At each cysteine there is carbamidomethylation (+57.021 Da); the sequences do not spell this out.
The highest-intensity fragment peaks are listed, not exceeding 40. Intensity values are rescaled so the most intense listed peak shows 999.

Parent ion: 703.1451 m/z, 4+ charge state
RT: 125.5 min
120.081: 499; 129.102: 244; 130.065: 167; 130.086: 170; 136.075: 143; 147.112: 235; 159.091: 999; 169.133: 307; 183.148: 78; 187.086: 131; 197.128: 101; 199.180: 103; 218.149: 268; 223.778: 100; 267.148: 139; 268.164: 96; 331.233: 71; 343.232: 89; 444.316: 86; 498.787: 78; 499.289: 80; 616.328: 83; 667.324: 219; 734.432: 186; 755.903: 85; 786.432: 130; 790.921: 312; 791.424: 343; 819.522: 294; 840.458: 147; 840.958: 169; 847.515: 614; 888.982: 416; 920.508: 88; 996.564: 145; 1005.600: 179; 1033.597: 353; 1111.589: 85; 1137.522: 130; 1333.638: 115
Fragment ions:
  147.112 y_1 +K
  218.149 y_2 +A
  331.233 y_3 +I
  444.316 y_4 +L
  790.921 y_14(2+)
  840.458 y_15(2+) +V
  888.982 y_16(2+) +P
  734.432 b_6
  847.515 b_7 +I
  1033.597 b_8 +W
  129.102 y_1-H2O
  130.086 y_1-NH3
  199.180 a_2
  819.522 a_7
  1005.600 a_8
  169.133 internal-PV-CO
  197.128 internal-PV
  268.164 internal-PVA
  120.081 immonium F
  136.075 immonium Y
  159.091 immonium W
  791.424 y_14(2+)+i
  840.958 y_15(2+)+i
Candidate: IIFRGFIWPVAAYREFLNGDLIAK (strong, 90%)
PTMs: none | Explained intensity: 77% | Bonds covered: 9 of 23 | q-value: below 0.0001 | Measured neutral mass: 2808.551 Da | Stretches of unproven order: I1-F6, A11-D20

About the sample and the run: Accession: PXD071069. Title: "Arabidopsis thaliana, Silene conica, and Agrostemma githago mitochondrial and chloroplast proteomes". The study asks how loss of mitochondrial tRNA and ribosomal protein genes has reshaped the mitochondrial translation machinery, by comparing proteomes of purified mitochondria, purified chloroplasts and total leaf tissue across flowering plants with different mitochondrial gene content. Two biological replicates were taken per species and sample type. This subset holds the Arabidopsis thaliana purified chloroplast replicates. The digestion used trypsin. Instrument and fragmentation method: Q Exactive HF, HCD.